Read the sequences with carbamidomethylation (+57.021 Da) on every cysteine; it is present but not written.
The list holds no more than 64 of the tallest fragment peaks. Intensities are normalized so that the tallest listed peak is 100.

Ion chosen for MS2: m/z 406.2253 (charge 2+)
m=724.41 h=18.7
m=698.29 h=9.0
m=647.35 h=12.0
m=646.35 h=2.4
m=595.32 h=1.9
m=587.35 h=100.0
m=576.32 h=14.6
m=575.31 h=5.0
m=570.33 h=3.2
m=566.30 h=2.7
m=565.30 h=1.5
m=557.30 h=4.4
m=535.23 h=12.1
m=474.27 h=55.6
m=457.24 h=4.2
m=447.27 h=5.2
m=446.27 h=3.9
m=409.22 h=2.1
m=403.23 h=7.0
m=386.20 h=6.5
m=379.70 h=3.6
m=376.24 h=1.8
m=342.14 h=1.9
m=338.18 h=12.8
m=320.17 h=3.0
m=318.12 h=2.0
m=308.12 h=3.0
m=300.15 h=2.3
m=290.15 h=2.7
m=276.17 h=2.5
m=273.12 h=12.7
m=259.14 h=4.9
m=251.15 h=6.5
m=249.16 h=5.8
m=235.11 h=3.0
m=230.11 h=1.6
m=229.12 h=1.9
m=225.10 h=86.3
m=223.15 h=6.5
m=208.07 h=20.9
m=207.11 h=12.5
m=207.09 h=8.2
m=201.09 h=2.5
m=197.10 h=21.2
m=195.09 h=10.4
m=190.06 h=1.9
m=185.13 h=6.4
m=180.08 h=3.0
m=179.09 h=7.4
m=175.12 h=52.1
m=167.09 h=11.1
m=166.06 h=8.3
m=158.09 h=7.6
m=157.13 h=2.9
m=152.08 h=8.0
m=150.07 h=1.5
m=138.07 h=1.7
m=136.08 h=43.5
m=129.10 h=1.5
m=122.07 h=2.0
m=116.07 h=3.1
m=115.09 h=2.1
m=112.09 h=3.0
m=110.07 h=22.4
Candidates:
#1 SHLALDR	0.50
#2 SHIALDR	0.50
These differ only by I and L, which have the same mass.
Precursor neutral mass: 810.436 Da
What each peak is, taking the likeliest candidate: 110.07 = immonium H, 112.09 = immonium R-NH3, 157.13 = int LA-CO, 158.09 = y1-NH3, 175.12 = y1, 185.13 = int LA, 197.10 = a2, 207.09 = b2-H2O, 223.15 = int HL-CO, 225.10 = b2, 229.12 = int LD, 251.15 = int HL, 273.12 = y2-NH3, 290.15 = y2, 300.15 = int ALD, 320.17 = b3-H2O, 338.18 = b3, 386.20 = y3-NH3, 403.23 = y3, 409.22 = b4, 457.24 = y4-NH3, 474.27 = y4, 570.33 = y5-NH3, 587.35 = y5, 724.41 = y6

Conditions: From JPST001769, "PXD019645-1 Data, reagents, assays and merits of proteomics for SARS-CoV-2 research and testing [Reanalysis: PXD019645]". The protein sample was treated with trypsin for digestion. Mass spectrometer used: Orbitrap Fusion Lumos.